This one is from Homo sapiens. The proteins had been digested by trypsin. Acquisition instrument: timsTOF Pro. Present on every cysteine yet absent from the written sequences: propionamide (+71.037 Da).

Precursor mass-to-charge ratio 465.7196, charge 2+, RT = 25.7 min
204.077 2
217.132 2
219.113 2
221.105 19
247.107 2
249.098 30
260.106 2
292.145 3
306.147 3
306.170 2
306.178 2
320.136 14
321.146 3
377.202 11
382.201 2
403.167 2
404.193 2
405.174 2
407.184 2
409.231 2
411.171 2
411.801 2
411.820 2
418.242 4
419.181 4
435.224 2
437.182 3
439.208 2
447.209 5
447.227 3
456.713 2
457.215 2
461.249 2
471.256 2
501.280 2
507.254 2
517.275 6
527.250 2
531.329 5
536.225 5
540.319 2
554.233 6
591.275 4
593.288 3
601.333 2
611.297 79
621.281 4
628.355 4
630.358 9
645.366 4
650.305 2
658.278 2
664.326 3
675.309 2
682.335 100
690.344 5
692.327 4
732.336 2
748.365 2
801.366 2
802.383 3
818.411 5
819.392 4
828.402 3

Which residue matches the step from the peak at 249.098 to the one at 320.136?
It works out to 71.038, which fits alanine (A) (residue mass 71.037).

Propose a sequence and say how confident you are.
(-17.03)-QHAFSMAR
Certainty: 95%

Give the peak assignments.
m/z 377.20: y3
m/z 611.30: y5
m/z 682.34: y6
m/z 819.39: y7
m/z 249.10: b2
m/z 320.14: b3
m/z 554.23: b5
m/z 447.21: y4-NH3
m/z 593.29: y5-H2O
m/z 664.33: y6-H2O
m/z 536.23: b5-H2O
m/z 221.11: a2
m/z 292.15: a3
m/z 456.71: precursor-H2O++
m/z 219.11: int. AF
m/z 306.15: int. AFS
m/z 457.22: precursor-H2O++ isotope

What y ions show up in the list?
y3, y5, y6 and y7.

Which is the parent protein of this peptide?
Synapsin-1 (SYN1, P17600), residues 187 to 194.

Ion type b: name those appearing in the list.
b2, b3 and b5.